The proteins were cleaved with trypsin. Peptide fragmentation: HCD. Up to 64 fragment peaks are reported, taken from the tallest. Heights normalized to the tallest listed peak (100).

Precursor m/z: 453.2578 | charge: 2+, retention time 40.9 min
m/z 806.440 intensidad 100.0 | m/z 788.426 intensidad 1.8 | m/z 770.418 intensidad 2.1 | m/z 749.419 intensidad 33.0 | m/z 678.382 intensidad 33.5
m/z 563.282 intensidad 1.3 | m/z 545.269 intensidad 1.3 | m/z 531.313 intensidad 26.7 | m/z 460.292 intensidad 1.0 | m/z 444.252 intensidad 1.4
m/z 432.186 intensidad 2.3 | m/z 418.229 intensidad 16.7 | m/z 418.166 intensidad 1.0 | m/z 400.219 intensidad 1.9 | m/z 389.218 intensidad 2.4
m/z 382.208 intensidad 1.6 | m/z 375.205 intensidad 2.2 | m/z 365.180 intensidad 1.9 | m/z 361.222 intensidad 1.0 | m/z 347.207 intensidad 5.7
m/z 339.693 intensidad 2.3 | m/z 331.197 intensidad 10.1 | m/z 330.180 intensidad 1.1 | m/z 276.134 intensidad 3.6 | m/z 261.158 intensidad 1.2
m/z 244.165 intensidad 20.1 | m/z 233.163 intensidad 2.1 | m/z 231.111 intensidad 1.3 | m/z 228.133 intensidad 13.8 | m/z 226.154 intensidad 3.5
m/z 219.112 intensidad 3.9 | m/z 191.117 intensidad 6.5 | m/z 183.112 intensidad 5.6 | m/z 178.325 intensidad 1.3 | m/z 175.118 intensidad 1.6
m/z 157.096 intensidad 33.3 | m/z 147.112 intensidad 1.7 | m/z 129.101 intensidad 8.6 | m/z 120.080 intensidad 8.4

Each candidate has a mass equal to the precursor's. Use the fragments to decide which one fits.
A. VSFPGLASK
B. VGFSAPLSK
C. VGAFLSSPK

The answer is C. Ion types: b and y; matched: 2 for A, 4 for B and 12 for C.

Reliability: confident, 99%
Peak labels: 147.11 y1; 244.17 y2; 331.20 y3; 418.23 y4; 531.31 y5; 678.38 y6; 339.69 y6++; 749.42 y7; 806.44 y8; 157.10 b2; 228.13 b3; 375.21 b4; 226.15 y2-H2O; 400.22 y4-H2O; 788.43 y8-H2O; 129.10 a2; 347.21 a4; 444.25 precursor-H2O++; 191.12 internal-AF-CO; 219.11 internal-AF; 233.16 internal-FL-CO; 261.16 internal-FL; 276.13 internal-GAF; 389.22 internal-GAFL; 120.08 F immonium